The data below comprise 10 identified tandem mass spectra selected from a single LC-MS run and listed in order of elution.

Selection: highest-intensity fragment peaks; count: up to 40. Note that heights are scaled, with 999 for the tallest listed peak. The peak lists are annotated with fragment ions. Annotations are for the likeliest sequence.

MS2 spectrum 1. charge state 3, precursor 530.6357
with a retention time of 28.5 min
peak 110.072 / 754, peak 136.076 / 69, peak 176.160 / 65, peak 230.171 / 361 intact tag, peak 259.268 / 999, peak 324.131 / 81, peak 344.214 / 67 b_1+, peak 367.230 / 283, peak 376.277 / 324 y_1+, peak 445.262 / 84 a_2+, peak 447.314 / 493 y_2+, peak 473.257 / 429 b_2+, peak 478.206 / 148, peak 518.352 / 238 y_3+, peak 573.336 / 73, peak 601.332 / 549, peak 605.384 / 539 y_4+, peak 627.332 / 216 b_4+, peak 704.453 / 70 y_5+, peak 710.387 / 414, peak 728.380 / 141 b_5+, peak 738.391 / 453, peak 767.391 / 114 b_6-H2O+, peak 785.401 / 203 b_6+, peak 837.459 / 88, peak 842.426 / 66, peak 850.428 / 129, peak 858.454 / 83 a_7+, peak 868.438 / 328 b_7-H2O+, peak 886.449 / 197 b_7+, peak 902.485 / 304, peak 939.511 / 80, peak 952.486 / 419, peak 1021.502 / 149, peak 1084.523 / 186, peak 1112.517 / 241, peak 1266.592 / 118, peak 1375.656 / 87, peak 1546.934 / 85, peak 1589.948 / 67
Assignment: (+229.16)-NEPGTGTVSAAK(+229.16) [99%]
Explained intensity: 40%
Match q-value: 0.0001
Source protein: Uncharacterized sugar epimerase YhfK (yhfK, O07609)
Organism: Bacillus subtilis

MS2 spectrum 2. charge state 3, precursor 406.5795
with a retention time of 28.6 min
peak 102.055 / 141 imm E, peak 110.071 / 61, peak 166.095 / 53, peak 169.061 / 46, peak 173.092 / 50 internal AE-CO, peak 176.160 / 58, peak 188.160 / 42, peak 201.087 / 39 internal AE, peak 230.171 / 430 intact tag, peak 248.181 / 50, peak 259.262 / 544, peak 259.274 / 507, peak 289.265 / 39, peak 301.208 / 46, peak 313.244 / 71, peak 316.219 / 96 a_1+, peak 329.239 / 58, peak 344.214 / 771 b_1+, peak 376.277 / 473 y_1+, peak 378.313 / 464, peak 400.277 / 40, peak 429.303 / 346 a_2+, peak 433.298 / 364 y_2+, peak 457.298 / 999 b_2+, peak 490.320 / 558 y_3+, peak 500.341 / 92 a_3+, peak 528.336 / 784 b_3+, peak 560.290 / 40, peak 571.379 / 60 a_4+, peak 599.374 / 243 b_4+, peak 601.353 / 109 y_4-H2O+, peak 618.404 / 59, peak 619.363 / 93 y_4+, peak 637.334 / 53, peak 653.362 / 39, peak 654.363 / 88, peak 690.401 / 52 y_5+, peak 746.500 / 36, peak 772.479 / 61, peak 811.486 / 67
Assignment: (+229.16)-NLAAEGGK(+229.16) [99%]
Explained intensity: 69%
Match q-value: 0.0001
Source protein: Small ribosomal subunit protein uS2 (rpsB, P21464)
Organism: Bacillus subtilis

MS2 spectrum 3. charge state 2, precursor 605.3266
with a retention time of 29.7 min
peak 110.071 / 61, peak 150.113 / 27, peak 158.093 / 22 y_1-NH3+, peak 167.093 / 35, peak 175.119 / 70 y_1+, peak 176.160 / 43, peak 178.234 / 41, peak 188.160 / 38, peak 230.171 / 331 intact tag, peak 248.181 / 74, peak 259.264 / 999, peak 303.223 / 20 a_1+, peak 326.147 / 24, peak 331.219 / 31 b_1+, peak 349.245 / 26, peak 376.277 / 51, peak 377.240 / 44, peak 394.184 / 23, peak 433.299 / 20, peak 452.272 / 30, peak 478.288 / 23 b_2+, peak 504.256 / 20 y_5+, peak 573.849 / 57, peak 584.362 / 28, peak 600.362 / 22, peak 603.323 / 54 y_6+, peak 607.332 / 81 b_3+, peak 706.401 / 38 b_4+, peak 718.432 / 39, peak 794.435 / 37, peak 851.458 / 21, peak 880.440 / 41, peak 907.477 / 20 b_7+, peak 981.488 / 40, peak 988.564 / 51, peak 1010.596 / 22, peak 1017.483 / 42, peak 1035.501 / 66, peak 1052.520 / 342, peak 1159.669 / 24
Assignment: (+229.16)-TFEVSGGQR [90%]
Explained intensity: 23%
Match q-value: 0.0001
Source protein: ABC transporter ATP-binding protein YxdL (yxdL, P42423)
Organism: Bacillus subtilis

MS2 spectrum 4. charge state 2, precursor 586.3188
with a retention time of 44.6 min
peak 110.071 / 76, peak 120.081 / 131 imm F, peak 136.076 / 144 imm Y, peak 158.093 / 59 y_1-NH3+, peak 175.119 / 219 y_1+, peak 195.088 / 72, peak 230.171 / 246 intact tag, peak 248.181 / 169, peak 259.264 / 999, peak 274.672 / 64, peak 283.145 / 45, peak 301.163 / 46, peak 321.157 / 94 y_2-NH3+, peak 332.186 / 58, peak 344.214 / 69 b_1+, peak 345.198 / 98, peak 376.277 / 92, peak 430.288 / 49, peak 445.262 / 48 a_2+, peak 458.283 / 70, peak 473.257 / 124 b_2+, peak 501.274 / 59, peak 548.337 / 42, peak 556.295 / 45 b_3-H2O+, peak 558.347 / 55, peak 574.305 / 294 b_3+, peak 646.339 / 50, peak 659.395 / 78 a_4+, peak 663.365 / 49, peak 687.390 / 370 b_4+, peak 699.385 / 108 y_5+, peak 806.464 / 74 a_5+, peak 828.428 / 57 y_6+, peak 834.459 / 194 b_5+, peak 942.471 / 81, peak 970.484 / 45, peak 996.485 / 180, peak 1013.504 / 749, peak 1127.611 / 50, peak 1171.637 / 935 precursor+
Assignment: (+229.16)-NETLFYR [99%]
Explained intensity: 51%
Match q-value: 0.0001
Source protein: NAD-dependent malic enzyme 3 (malS, O34389)
Organism: Bacillus subtilis

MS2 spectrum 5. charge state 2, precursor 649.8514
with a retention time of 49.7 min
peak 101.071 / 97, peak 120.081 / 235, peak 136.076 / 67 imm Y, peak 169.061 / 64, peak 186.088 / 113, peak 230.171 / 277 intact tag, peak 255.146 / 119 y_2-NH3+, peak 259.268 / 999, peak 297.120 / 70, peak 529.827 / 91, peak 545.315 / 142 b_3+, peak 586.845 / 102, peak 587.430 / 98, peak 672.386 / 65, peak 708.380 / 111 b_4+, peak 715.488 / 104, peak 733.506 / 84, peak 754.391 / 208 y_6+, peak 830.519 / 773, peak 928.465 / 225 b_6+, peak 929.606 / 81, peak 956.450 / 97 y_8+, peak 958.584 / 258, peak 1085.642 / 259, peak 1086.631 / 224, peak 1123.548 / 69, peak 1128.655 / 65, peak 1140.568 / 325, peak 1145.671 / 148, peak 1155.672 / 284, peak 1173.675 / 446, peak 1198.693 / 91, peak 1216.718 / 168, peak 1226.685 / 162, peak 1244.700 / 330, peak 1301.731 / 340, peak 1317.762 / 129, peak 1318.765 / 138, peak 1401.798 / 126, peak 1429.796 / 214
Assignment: (+229.16)-ISDYYGVPR [90%]
Explained intensity: 16%
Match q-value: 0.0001
Source protein: 5-amino-6-(5-phospho-D-ribitylamino)uracil phosphatase YitU (yitU, P70947)
Organism: Bacillus subtilis

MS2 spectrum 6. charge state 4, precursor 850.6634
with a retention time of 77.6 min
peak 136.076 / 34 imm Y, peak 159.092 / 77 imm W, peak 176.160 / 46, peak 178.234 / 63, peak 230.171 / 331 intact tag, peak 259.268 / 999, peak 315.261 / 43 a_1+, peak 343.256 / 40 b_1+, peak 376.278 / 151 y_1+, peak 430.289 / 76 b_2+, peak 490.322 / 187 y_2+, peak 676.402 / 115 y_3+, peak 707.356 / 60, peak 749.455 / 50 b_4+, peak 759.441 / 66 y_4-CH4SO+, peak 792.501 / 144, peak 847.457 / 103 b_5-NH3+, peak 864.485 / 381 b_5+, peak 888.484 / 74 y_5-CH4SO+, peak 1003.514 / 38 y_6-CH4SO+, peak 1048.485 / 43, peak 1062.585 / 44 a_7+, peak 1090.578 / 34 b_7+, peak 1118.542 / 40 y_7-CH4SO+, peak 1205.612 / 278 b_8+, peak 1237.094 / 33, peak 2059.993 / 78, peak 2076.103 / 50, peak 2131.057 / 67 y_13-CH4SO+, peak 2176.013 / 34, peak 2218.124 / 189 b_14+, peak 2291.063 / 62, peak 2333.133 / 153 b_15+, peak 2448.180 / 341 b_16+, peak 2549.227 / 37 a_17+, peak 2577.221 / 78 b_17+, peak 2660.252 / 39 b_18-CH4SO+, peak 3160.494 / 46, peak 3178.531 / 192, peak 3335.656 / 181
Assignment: (+229.16)-LSYRDPEDTEK(+229.16)YFDDDEM(+15.99)WNK(+229.16) [99%]
Explained intensity: 60%
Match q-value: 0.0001
Source protein: Threonine--tRNA ligase 1 (thrS, P18255)
Organism: Bacillus subtilis

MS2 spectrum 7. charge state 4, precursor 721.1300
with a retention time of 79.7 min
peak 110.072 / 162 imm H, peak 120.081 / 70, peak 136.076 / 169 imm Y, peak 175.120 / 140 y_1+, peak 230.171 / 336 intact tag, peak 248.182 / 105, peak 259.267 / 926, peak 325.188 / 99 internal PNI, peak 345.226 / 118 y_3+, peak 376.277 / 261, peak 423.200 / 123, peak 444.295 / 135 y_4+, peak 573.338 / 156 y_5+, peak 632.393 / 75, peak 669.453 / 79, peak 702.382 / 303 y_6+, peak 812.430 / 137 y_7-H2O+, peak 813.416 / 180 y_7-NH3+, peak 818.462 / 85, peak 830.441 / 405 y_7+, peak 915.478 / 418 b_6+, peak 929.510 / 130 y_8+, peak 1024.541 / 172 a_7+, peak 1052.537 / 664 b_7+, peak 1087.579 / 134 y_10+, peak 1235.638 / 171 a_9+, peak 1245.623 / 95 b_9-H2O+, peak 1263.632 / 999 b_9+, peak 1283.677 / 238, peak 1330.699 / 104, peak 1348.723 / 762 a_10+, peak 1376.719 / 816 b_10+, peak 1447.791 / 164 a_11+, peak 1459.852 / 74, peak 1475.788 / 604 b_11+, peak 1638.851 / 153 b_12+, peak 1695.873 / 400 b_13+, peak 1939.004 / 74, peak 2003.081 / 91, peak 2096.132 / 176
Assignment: (+229.16)-NLQNTDHPNIVYGVGTVQEEVGLR [99%]
Explained intensity: 76%
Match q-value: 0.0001
Source protein: Putative aminopeptidase YsdC (ysdC, P94521)
Organism: Bacillus subtilis

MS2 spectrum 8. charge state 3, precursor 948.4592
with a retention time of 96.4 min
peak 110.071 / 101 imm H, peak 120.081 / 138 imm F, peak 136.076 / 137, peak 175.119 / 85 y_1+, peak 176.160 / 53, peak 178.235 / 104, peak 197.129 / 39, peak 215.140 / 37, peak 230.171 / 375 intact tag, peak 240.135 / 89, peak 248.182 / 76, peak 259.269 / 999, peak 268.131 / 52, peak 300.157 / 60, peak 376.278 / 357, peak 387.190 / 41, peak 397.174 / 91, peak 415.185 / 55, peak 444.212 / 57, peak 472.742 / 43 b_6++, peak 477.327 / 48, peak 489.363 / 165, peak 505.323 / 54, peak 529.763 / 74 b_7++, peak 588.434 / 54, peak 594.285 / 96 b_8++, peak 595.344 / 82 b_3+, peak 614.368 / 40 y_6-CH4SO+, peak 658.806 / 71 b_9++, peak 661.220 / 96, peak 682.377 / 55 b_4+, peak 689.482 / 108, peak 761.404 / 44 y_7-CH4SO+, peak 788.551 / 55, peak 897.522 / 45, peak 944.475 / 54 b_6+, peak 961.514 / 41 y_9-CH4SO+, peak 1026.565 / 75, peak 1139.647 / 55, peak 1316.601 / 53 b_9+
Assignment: (+229.16)-HVESFDNEEFLLETVM(+15.99)GM(+15.99)LSVR [90%]
Explained intensity: 31%
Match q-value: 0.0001
Source protein: Spore protein YabP (yabP, P37558)
Organism: Bacillus subtilis

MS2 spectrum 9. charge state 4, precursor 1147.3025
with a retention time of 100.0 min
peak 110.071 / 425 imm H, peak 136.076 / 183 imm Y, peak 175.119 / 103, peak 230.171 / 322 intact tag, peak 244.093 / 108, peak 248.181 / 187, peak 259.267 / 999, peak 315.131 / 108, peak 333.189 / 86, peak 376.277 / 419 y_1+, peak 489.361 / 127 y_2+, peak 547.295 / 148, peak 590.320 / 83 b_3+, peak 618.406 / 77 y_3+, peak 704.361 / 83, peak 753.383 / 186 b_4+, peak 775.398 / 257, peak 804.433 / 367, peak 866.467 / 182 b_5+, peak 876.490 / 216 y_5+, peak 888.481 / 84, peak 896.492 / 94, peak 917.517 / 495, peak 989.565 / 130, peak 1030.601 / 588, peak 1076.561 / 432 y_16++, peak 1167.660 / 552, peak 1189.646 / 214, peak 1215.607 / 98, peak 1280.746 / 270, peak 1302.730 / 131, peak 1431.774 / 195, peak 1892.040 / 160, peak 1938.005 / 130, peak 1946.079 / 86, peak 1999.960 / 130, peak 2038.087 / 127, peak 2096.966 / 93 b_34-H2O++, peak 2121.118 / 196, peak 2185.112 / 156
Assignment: (+229.16)-TMQYLYANGDQHVFM(+15.99)DTSSYEQLELSATQIEEELK(+229.16) [90%]
Explained intensity: 30%
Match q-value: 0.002
Source protein: Elongation factor P (efp, P49778)
Organism: Bacillus subtilis

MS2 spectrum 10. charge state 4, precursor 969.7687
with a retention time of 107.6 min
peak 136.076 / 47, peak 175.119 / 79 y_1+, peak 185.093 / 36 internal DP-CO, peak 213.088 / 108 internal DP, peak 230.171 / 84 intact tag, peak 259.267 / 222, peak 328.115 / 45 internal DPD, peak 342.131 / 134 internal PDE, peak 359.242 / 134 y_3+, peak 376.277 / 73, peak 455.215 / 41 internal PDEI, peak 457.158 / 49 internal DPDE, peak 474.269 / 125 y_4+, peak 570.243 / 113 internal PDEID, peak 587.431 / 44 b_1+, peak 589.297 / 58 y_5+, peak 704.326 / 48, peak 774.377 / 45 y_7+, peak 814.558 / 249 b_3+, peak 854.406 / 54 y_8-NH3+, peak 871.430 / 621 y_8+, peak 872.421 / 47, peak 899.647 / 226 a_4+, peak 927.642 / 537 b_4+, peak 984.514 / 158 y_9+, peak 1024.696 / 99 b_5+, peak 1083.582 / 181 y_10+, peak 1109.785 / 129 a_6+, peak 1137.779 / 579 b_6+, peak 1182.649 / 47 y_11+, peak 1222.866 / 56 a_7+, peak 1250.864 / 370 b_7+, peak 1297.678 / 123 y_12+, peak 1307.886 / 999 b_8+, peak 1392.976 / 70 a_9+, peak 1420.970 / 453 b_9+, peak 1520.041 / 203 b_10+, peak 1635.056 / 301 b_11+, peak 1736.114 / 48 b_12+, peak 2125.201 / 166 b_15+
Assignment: (+229.16)-K(+229.16)LNIPIIGIVDTNC(+57.02)DPDEIDVVIPANDDAIR [90%]
Explained intensity: 94%
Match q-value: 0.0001
Source protein: Small ribosomal subunit protein uS2 (rpsB, P21464)
Organism: Bacillus subtilis

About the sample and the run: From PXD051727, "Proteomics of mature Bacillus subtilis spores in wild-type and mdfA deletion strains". The sample is from Bacillus subtilis PY79. The sample: strain: PY79; material: mature spores; extract: high pH reversed-phase peptide fraction; fraction: 3. Protein cleavage by trypsin. Source instrument: Orbitrap Fusion.